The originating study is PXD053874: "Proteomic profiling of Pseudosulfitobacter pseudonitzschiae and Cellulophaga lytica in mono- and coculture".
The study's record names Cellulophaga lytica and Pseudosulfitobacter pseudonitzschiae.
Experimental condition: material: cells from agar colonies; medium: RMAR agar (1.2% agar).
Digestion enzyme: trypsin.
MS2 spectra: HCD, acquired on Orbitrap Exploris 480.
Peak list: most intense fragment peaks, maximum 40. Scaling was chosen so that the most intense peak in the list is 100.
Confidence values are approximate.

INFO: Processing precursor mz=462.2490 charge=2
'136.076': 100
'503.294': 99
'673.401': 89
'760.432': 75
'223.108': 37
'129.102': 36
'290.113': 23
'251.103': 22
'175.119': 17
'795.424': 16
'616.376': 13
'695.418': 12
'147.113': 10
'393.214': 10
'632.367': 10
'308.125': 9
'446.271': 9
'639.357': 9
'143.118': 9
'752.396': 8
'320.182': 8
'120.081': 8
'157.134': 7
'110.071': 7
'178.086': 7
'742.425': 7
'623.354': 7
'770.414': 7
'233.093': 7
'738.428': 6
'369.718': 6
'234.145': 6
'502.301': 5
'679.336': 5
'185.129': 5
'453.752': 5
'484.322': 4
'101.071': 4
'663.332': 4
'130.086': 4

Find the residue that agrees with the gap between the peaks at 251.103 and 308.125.
The peaks are 57.022 apart, matching glycine (G) with residue mass 57.021.

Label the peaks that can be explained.
* 175.12 = y1
* 446.27 = y4
* 503.29 = y5
* 616.38 = y6
* 673.40 = y7
* 760.43 = y8
* 251.10 = b2
* 308.13 = b3
* 742.43 = y8-H2O
* 233.09 = b2-H2O
* 290.11 = b3-H2O
* 223.11 = a2
* 136.08 = imm. Y

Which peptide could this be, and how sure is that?
YSGIGATVR
Certainty: highly likely

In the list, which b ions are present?
b2 and b3.